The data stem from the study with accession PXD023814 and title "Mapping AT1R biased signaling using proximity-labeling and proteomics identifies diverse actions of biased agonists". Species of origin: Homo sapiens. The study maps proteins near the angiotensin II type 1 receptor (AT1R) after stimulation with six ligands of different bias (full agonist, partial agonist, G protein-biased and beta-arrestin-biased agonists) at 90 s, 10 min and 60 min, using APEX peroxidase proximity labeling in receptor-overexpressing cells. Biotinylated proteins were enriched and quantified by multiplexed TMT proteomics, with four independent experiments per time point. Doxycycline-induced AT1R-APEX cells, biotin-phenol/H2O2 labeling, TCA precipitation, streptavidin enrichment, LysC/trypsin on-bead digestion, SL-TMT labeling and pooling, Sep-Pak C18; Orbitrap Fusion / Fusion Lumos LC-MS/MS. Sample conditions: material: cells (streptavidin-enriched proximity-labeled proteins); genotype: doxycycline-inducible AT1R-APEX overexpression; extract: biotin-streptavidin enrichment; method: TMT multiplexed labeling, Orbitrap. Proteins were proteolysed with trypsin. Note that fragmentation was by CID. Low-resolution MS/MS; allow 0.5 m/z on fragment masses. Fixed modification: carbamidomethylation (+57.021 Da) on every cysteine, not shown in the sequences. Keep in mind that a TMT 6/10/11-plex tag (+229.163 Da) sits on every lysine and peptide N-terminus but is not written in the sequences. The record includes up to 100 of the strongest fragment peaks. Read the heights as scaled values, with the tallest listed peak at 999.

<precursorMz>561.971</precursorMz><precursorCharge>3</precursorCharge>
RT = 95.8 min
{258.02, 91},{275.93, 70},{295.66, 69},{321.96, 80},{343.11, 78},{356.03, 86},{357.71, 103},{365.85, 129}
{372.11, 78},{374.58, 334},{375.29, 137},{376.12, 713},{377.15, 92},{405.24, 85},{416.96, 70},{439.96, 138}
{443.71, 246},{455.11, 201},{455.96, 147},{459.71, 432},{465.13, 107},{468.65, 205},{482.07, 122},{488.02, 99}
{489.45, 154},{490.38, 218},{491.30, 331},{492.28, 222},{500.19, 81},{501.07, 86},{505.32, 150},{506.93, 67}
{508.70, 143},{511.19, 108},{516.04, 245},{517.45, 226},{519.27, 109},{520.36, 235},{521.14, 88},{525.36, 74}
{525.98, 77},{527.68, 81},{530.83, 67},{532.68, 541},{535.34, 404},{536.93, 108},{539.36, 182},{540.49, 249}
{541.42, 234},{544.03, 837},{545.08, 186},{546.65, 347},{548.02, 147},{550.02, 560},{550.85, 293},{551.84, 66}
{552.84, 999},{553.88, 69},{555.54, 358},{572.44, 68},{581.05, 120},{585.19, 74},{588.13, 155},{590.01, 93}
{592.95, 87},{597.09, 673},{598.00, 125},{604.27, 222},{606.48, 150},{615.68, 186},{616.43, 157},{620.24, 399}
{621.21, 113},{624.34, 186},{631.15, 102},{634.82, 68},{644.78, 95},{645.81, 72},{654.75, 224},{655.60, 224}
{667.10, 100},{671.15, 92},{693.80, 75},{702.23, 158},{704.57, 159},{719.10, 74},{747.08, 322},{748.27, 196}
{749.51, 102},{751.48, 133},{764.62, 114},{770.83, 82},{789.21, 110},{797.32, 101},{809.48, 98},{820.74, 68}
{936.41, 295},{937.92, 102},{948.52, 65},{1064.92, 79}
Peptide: LPDFSFQEDK
Chance of being right: 90%
Explained intensity: 26%; Bond coverage: 7 of 9; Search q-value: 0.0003; Protein match: Zinc finger FYVE domain-containing protein 16 (ZFYVE16, Q7Z3T8); Organism: Homo sapiens; Neutral mass: 1682.891 Da; Stretches of unproven order: P2-F4
Peak identities: y1+ 376.12, b8++ 597.09, b7++ 532.68, b6-H2O++ 459.71, y3+ 620.24, y4++ 374.58, y2+ 491.30, b6+ 936.41, b9++ 654.75, b6++ 468.65, b4+ 702.23, y3+ isotope 621.21, b5+ 789.21, y9++ 671.15, y1+ isotope 377.15, b1+ 343.11